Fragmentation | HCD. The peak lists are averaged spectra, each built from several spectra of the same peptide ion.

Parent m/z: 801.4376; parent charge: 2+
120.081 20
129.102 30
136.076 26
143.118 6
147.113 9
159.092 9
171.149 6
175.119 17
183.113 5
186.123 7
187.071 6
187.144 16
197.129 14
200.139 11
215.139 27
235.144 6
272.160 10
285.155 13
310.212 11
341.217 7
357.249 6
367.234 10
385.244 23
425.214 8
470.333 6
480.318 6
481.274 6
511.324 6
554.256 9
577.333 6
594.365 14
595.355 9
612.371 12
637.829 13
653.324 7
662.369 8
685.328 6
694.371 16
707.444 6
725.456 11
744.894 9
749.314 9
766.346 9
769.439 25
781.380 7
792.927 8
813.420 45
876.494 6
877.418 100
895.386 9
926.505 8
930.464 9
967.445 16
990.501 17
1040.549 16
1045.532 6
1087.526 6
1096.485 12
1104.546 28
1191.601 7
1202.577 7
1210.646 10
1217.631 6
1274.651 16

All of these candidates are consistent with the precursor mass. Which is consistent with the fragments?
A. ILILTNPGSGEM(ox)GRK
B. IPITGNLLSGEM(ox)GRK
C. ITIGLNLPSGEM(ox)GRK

C fits best. Totals of matched b and y ions: 2 for A, 2 for B and 13 for C.

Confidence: confident
Fragment ions: y1-H2O = 129.102, y1 = 147.113, int. GE = 187.071, a2 = 187.144, b2-H2O = 197.129, b2 = 215.139, int. TIG = 272.160, int. GLN = 285.155, b3-H2O = 310.212, int. LNL = 341.217, a4 = 357.249, b4-H2O = 367.234, b4 = 385.244, b5-H2O = 480.318, b6-H2O = 594.365, b6 = 612.371, y12++ = 637.829, y13-CH4SO++ = 662.369, y13++ = 694.371, b7-H2O = 707.444, b7 = 725.456, y14++ = 744.894, precursor-CH4SO++ = 769.439, precursor-NH3++ = 792.927, y8-CH4SO = 813.420, y8 = 877.418, y9-CH4SO = 926.505, y9 = 990.501, y10-CH4SO = 1040.549, y10-NH3 = 1087.526, y10 = 1104.546, y12-CH4SO = 1210.646, y11 = 1217.631, y12 = 1274.651